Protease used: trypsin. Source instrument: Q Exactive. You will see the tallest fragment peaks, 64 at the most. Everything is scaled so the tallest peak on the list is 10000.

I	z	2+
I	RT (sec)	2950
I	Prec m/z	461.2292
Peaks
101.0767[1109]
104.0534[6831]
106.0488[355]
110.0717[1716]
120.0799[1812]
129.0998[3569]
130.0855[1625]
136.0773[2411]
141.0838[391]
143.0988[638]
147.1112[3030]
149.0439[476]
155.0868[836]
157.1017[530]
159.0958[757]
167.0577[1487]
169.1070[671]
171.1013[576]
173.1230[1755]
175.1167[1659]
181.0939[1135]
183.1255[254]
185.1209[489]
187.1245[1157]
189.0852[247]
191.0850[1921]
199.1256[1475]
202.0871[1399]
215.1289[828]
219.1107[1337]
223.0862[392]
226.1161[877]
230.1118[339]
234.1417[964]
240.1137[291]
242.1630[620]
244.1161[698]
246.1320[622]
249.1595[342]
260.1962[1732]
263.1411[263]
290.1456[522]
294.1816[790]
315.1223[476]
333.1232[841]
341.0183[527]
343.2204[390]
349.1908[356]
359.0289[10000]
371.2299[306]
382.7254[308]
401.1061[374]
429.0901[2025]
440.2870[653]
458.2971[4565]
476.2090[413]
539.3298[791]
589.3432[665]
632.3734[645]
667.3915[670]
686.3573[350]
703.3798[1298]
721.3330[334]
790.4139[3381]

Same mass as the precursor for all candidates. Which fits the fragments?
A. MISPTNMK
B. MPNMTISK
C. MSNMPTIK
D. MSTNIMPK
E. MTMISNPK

It's C: MSNMPTIK. b and y ions with a match: 2 for A, 3 for B, 7 for C, 3 for D and 2 for E.

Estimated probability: 99%
Annotated peaks: [(147.11, "y(1)"), (260.20, "y(2)"), (458.30, "y(4)"), (589.34, "y(5)"), (703.38, "y(6)"), (790.41, "y(7)"), (333.12, "b(3)"), (130.09, "y(1)-17"), (440.29, "y(4)-18"), (686.36, "y(6)-17"), (191.09, "a(2)"), (104.05, "imm M")]